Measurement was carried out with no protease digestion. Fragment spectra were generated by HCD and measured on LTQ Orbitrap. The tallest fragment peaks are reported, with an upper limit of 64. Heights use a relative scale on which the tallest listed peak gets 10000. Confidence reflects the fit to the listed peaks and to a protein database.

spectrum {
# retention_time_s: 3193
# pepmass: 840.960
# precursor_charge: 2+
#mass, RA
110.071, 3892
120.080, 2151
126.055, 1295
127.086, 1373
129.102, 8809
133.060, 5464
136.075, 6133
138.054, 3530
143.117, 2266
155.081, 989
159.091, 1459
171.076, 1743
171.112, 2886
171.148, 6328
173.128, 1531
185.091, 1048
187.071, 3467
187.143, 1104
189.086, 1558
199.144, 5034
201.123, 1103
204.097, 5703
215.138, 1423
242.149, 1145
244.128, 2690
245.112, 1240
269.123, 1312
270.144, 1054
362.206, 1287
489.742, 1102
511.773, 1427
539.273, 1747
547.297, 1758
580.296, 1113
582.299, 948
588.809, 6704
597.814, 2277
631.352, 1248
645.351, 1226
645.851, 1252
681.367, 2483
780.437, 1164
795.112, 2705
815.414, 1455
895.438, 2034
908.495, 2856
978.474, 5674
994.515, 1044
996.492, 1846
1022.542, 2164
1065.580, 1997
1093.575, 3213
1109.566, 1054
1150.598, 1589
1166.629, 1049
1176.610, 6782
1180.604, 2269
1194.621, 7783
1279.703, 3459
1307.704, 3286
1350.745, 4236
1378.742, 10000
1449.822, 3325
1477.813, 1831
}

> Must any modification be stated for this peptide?
Nope.

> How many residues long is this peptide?
Residue count: 15.

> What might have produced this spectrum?
1. VVYYRVQNATLAVAN	99%

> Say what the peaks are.
1378.742  b12
1194.621  b10
1176.610  b10-H2O
588.809  b10-H2O(2+)
171.148  a2
136.075  Y immonium
204.097  y2
133.060  y1
199.144  b2
1350.745  a12
187.071  y2-NH3
1279.703  a11
1449.822  a13
1307.704  b11
1093.575  b9
171.112  int AV
908.495  b7
681.367  b5
597.814  b10(2+)
143.117  int AV-CO
1022.542  b8
1065.580  a9
1477.813  b13
547.297  b9(2+)
511.773  b8(2+)
215.138  int TL
362.206  b3
645.851  b11-H2O(2+)+i
645.351  b11-H2O(2+)
780.437  b6
242.149  int AVA
187.143  int TL-CO
1166.629  a10
582.299  int VYYR

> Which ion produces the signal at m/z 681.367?
The peak at m/z 681.367 belongs to b5, i.e. the first 5 residues (VVYYR), charge 1+.